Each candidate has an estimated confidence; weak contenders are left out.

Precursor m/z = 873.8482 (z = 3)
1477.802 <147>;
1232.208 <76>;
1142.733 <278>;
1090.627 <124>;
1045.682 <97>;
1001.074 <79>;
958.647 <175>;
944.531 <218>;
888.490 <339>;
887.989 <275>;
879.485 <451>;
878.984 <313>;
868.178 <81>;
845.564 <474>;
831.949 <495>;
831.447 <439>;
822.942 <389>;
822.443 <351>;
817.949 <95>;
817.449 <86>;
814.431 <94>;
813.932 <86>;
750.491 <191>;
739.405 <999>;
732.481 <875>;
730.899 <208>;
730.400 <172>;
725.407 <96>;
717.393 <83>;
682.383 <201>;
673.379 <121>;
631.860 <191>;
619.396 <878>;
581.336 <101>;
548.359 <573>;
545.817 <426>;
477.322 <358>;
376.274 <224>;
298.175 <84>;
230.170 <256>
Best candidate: [TMT6plex]-YK[TMT6plex]PQDATTNPSLILAATK[TMT6plex]
Probability: 0.99
Close rivals: none
PTMs: a TMT 6/10/11-plex tag on the N-terminus, a TMT 6/10/11-plex tag on K2 and a TMT 6/10/11-plex tag on K18
Chemical formula: C110[13C]12H202N25[15N]3O34
Precursor error: -0.9 ppm
Matched intensity: 94%
Backbone bonds with an ion: 14 of 17
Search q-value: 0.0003
Protein: Transaldolase (CTHT_0013420, G0S1F6)
Taxon: Chaetomium thermophilum
Precursor neutral mass: 2618.523 Da
Order taken from the database: Y1-K2, P3-D5
Peaks accounted for: [(376.274, "y1"), (477.322, "y2"), (548.359, "y3"), (619.396, "y4"), (732.481, "y5"), (845.564, "y6"), (958.647, "y7"), (1045.682, "y8"), (1142.733, "y9"), (750.491, "b2"), (1090.627, "b5"), (545.817, "b5^2+"), (581.336, "b6^2+"), (631.860, "b7^2+"), (682.383, "b8^2+"), (1477.802, "b9"), (739.405, "b9^2+"), (831.447, "b11^2+"), (887.989, "b12^2+"), (944.531, "b13^2+"), (1001.074, "b14^2+"), (673.379, "b8-H2O^2+"), (730.400, "b9-H2O^2+"), (822.443, "b11-H2O^2+"), (822.942, "b11-NH3^2+"), (878.984, "b12-H2O^2+"), (868.178, "prec-NH3^3+"), (298.175, "PSL internal"), (230.170, "intact tag"), (730.899, "b9-H2O^2+ M+1"), (831.949, "b11^2+ M+1"), (879.485, "b12-H2O^2+ M+1"), (888.490, "b12^2+ M+1")]

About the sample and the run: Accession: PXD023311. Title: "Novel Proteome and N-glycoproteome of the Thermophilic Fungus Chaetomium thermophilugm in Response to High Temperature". The sample was prepared from Thermochaetoides thermophila. Experimental condition: strain: CGMCC 3.17990; material: mycelium; medium: CCM medium; time: 3 days growth; temperature: 30, 50 and 55 °C mixed in one TMT set; fraction: 13. Protein cleavage by trypsin. Data were collected with HCD fragmentation on Q Exactive Plus.